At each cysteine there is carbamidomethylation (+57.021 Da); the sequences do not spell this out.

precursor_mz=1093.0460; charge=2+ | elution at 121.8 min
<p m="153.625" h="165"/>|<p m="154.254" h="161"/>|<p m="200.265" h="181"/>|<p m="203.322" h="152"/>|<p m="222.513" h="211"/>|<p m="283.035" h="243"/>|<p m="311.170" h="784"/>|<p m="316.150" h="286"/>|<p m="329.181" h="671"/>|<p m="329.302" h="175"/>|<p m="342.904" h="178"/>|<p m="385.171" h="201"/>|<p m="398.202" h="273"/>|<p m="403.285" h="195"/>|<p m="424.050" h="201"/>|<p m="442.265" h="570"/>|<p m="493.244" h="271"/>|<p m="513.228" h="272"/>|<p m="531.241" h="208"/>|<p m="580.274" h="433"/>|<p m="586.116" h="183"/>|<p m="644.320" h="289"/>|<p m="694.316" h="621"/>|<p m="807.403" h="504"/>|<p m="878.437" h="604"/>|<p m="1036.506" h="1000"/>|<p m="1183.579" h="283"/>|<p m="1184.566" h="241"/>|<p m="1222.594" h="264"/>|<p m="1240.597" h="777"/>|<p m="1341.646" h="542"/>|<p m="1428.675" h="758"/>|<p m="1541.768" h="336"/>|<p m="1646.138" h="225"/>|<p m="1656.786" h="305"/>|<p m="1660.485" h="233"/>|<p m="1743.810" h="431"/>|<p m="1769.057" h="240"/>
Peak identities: y4 = 493.244, y5 +S = 580.274, y6 +N = 694.316, y7 +L = 807.403, y8 +A = 878.437, y10 +GT = 1036.506, y11 +F = 1183.579, y12 +G = 1240.597, y13 +T = 1341.646, y14 +S = 1428.675, y15 +L = 1541.768, y16 +D = 1656.786, y17 +S = 1743.810, b3 +ISQ = 329.181, b4 +I = 442.265, b6 +SD = 644.320, y12-H2O = 1222.594, b3-H2O = 311.170, internal-ISD = 316.150
Proposed peptides:
- ISQISDLSTGFGTALNSMQSK - very high, 99%
Elemental formula: C92H153N25O34S
Mass error: +1.9 ppm
Share of listed intensity explained: 71%
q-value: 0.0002
Source protein: Acyl-CoA-binding domain-containing protein 5 (ACBD5, A0A671WJU3)
Protein positions: 128-148
Taxon: Sparus aurata
Precursor neutral mass: 2184.077 Da
Residues whose order the peaks leave open: I1-Q3, G12-T13, M18-K21

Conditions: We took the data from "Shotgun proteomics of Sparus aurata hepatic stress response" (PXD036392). Sample: Sparus aurata. Proteolysis: trypsin. Acquired on Q Exactive.